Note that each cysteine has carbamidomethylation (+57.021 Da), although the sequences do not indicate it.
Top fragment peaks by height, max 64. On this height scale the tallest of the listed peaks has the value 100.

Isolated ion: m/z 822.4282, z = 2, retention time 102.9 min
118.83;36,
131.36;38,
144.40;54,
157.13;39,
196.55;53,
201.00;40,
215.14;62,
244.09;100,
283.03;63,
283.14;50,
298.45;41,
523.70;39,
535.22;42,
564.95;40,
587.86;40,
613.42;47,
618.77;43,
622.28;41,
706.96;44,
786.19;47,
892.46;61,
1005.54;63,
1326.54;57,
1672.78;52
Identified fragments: 244.09: b2 | 283.14: internal-PNA | 622.28: b6-NH3 | 892.46: y8 | 1005.54: y9
Proposed sequence: QDLPNALSVTELTDK 60%; or something else 40%
Measured neutral mass: 1642.842 Da

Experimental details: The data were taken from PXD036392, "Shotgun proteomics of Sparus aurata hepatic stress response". The specimen is from Sparus aurata. Recorded for this sample: material: liver; trial: hypoxia; time: 48 h. The proteins underwent trypsin digestion. Measured on Q Exactive.